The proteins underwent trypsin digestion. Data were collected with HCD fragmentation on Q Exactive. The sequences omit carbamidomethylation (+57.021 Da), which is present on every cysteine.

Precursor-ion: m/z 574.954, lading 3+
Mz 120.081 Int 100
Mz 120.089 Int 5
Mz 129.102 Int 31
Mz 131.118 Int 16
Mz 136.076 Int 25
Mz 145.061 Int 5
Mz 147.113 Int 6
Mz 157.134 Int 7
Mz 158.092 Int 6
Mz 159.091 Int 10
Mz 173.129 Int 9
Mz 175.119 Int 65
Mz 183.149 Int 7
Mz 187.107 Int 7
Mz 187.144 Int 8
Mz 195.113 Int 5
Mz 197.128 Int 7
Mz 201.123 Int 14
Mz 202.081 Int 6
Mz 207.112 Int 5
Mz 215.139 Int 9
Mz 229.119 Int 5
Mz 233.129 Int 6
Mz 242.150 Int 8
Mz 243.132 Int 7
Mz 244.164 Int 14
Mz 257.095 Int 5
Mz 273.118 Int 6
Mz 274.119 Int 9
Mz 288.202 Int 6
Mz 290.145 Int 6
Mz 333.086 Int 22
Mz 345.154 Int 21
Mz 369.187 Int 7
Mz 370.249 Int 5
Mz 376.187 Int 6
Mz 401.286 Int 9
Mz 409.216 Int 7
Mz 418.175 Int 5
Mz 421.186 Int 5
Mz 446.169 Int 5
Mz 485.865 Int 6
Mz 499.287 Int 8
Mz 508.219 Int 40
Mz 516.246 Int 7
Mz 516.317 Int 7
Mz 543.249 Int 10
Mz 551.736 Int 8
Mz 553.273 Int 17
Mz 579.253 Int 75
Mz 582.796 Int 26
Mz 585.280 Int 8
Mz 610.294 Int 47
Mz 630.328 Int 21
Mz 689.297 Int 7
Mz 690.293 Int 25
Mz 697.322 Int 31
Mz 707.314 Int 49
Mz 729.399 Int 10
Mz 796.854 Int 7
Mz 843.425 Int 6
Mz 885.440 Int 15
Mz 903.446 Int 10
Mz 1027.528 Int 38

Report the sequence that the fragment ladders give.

In neutral form, the 3+ precursor at m/z 574.954 has a mass of 1721.840 Da.

y-ion series, C-terminus onward, starting at 19.018 (water plus a proton):
y1 175.119: +156.101 = R
y2 290.145: +115.026 = D
y3 421.186: +131.041 = M
y4 508.219: +87.033 = S
y5 579.253: +71.034 = A
y6 707.314: +128.061 = Q
From the last y ion to the intact peptide (MH+): 1015.53 = an open gap

The b ions, taken from the N-terminus, build up from a proton (1.007):
b? 370.249: +369.242 = an open gap
b? 499.287: +129.038 = E
b? 630.328: +131.041 = M
b? 729.399: +99.071 = V
b? 903.446: +174.047 = perhaps S + S

From b 903.446, y 707.314 and the neutral mass: 113.09 = L/I

Combined: {369.242}EMV{174.047}LQASMDR. These steps give only the mass of each gap. L stands for leucine or isoleucine, which have the same mass.

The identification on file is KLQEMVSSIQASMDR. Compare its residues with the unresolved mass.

369.242: KLQ, 369.238 by calculation
174.047: SS, 174.064 by calculation
The peptide's calculated mass is 1721.844 Da.

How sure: 0.99
Explained peaks:
  175.119 y(1)+
  290.145 y(2)+
  421.186 y(3)+
  508.219 y(4)+
  579.253 y(5)+
  707.314 y(6)+
  370.249 b(3)+
  499.287 b(4)+
  630.328 b(5)+
  729.399 b(6)+
  903.446 b(8)+
  158.092 y(1)-NH3+
  273.118 y(2)-NH3+
  689.297 y(6)-H2O+
  690.293 y(6)-NH3+
  345.154 y(6)-H2O++
  885.440 b(8)-H2O+
  418.175 QASM internal